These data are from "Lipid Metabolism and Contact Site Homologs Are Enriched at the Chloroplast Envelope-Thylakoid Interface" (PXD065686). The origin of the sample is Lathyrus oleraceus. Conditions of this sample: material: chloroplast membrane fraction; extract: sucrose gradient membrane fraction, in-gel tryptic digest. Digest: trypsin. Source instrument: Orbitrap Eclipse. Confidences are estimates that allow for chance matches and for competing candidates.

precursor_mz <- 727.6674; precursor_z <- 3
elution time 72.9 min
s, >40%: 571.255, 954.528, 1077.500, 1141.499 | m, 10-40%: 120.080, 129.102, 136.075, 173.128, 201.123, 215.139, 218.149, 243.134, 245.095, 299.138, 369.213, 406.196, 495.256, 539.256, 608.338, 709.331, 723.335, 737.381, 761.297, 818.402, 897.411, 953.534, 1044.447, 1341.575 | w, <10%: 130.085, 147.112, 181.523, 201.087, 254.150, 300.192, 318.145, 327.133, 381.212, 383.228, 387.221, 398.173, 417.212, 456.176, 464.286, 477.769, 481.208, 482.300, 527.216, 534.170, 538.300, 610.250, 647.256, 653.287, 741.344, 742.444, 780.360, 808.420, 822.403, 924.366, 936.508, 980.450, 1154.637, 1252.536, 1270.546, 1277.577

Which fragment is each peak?
y1: 147.112
y2: 218.149
y3: 381.212
y4: 495.256
y5: 608.338
y6: 737.381
y7: 897.411
y8: 1044.447
y9: 1141.499
y9^2: 571.255
y10: 1270.546
y11: 1341.575
b2: 243.134
b3: 406.196
b6: 741.344
y1-H2O: 129.102
y1-NH3: 130.085
y2-NH3: 201.123
y8-CH4SO: 980.450
y9-CH4SO: 1077.500
y9-CH4SO^2: 539.256
y10-H2O: 1252.536
y11-CH4SO: 1277.577
b6-H2O: 723.335
b7-H2O: 822.403
a2: 215.139
int(AE): 201.087
int(PM[Oxidation]): 245.095
int(YY-CO): 299.138
int(YY): 327.133
int(YYA): 398.173
int(EYY): 456.176
int(EYYA): 527.216
int(EPM[Oxidation]C[Carbamidomethyl]): 534.170
int(PM[Oxidation]C[Carbamidomethyl]EL): 647.256
int(PM[Oxidation]C[Carbamidomethyl]ELN): 761.297
immonium Y: 136.075

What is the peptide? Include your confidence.
IEYYATVAEPM[Oxidation]C[Carbamidomethyl]ELNYAK - high, 99%

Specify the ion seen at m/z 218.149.
The peak at m/z 218.149 comes from y2, that is, the last 2 residues (AK), charge 1+.

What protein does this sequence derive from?
peptidylprolyl isomerase (KIW84_071420, A0A9D4ZT47, Pisum sativum), residues 72 to 89.

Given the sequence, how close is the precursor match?
Theoretical m/z = 727.6675, thus error = -0.1 ppm.